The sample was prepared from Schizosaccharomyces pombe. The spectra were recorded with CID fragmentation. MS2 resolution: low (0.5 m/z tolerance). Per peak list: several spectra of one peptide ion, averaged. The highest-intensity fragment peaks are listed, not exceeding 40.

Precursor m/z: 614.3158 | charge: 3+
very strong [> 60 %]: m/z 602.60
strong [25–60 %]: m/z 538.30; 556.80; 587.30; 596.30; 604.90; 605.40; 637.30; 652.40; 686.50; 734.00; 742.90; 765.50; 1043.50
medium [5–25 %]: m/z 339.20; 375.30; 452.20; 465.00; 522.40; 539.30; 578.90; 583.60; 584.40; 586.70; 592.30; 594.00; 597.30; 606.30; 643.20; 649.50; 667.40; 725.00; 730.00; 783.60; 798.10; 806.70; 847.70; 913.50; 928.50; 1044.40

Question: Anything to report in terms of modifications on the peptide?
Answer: None to report.

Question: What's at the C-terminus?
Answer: Lysine (K).

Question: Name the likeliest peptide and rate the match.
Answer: EVGALNTLDYQVYVEK 99%

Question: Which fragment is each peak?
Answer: b4-H2O+ (339.20), y3+ (375.30), b5-H2O+ (452.20), y7++ (465.00), y8++ (522.40), y4+ (538.30), y4+ isotope (539.30), y9++ (578.90), b6+ (584.40), b11-H2O++ (594.00), b11++ (602.60), y5+ (637.30), b12++ (652.40), b7-H2O+ (667.40), y11++ (686.50), b13-H2O++ (725.00), b13++ (734.00), y12++ (742.90), y6+ (765.50), b14++ (783.60), y14-H2O++ (798.10), b9+ (913.50), y7+ (928.50), y8+ (1043.50), y8+ isotope (1044.40)